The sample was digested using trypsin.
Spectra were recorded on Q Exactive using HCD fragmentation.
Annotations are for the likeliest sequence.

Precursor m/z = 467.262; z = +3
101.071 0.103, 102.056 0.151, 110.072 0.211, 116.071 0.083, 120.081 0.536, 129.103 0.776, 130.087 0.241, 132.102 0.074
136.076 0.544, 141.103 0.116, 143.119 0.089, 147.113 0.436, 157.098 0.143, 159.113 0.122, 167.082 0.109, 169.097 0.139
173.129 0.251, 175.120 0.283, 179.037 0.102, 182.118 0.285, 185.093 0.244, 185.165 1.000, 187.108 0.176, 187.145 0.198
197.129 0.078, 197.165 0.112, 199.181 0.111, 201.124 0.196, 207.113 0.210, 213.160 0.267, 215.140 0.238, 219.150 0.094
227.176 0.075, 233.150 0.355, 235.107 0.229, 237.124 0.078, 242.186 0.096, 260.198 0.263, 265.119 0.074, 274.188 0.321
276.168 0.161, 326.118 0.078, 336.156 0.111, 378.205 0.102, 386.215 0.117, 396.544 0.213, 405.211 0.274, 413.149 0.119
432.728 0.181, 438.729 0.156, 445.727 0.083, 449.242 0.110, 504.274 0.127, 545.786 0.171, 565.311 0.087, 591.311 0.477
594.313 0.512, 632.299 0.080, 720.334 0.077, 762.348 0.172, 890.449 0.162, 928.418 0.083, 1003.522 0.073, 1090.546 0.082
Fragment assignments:
  147.113 y1 +K
  260.198 y2 +I
  762.348 y6
  890.449 y7 +K
  445.727 y7^2
  545.786 y9^2 +SL
  594.313 y10^2 +P
  396.544 y10^3
  213.160 b2 +IV
  129.103 y1-H2O
  130.087 y1-NH3
  242.186 y2-H2O
  185.165 a2
  102.056 E immonium
Likeliest peptide: IVPSLKDEEEIK [99%]
Monoisotopic mass: 1398.7606 Da
Neutral mass: 1398.764 Da